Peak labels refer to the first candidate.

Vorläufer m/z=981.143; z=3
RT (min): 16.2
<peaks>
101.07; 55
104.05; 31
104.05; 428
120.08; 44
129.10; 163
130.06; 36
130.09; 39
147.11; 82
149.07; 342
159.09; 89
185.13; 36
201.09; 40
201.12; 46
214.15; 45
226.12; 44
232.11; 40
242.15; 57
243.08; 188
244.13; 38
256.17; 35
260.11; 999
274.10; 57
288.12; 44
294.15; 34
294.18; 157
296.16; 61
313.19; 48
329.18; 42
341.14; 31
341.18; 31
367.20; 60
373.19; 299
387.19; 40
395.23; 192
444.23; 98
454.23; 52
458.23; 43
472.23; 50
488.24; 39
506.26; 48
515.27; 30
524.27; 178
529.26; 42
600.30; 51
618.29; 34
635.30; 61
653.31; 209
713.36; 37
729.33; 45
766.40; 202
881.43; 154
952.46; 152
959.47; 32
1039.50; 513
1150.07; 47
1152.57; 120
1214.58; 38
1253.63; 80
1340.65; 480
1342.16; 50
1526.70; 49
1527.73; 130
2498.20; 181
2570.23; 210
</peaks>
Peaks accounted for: 147.11: y1 +K, 294.18: y2 +F, 395.23: y3 +T, 524.27: y4 +E, 653.31: y5 +E, 766.40: y6 +I, 881.43: y7 +D, 952.46: y8 +A, 1039.50: y9 +S, 1152.57: y10 +L, 1253.63: y11 +T, 1340.65: y12 +S, 2498.20: y22, 260.11: b2 +MQ, 373.19: b3 +L, 444.23: b4 +A, 515.27: b5 +A, 129.10: y1-H2O, 130.09: y1-NH3, 506.26: y4-H2O, 635.30: y5-H2O, 243.08: b2-NH3, 232.11: a2, 185.13: LA internal, 201.09: AE internal, 201.12: SL internal, 214.15: QL-CO internal, 242.15: QL internal, 244.13: DK internal, 256.17: LAA internal, 288.12: AES internal, 313.19: QLA internal, 329.18: SLQ internal, 387.19: LSAD internal, 458.23: ESLQ internal, 101.07: immonium Q, 104.05: immonium M, 120.08: immonium F, 159.09: immonium W
Peptide matches:
* MQLAAESLQEADKWSTLSADIEETFK, 99%
Mods: none
Chemical formula: C128H201N31O46S
Calculated mass: 2940.4063 Da
Bond coverage: 16 of 25
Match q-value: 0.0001
Observed mass: 2940.407 Da
Order not fixed by the main ion series: M1-Q2, E6-W14

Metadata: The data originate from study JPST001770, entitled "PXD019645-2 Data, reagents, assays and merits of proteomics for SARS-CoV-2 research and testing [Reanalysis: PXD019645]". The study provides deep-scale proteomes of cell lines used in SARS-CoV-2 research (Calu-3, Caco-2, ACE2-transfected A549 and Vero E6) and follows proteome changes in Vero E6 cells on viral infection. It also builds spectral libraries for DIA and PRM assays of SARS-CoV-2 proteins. Peptides were generated by digestion with trypsin. Data acquired on Orbitrap Fusion Lumos.